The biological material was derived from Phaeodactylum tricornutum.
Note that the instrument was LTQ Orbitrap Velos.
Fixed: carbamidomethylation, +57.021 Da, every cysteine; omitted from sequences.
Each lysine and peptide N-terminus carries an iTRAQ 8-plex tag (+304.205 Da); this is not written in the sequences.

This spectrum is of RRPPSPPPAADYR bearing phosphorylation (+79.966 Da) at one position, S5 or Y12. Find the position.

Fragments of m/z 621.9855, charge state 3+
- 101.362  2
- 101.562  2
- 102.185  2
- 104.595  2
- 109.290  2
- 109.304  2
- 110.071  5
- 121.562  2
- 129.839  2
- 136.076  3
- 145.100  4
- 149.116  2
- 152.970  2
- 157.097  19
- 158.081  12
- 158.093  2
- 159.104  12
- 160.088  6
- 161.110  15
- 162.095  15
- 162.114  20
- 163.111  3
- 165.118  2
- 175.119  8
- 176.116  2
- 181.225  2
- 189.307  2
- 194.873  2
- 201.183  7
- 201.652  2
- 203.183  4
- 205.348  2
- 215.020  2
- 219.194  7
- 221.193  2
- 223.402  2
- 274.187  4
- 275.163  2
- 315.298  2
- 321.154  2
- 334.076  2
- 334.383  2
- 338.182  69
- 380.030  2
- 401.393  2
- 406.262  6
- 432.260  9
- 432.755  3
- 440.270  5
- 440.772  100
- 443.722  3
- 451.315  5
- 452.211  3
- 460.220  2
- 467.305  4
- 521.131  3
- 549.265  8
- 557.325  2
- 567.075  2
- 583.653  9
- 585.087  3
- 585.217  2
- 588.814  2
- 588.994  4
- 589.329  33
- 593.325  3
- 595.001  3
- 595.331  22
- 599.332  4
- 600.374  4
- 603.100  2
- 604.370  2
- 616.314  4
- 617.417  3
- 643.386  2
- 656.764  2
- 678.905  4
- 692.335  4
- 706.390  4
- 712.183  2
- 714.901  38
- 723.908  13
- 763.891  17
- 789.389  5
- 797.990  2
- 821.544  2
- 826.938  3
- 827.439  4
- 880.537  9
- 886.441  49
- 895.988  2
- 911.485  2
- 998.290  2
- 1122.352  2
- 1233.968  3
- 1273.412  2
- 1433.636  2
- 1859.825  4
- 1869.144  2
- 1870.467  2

The modified site is S5, giving RRPPS(+79.97)PPPAADYR. Evidence: y2 at 338.182, b11++ at 763.891 and y8 at 886.441. Fits S5. Does not fit Y12.

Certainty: almost certain
Fragment assignments: 175.12 is y1, 338.18 is y2, 692.34 is y6, 789.39 is y7, 886.44 is y8, 443.72 is y8++, 617.42 is b2, 406.26 is b4++, 763.89 is b11++, 158.09 is y1-NH3, 321.15 is y2-NH3, 880.54 is b5-H3PO4, 440.77 is b5-H3PO4++, 714.90 is b11-H3PO4++, 589.33 is p-H3PO4+++, 616.31 is p-NH3+++, 452.21 is int. PPAAD, 549.27 is int. PPPAAD, 136.08 is imm Y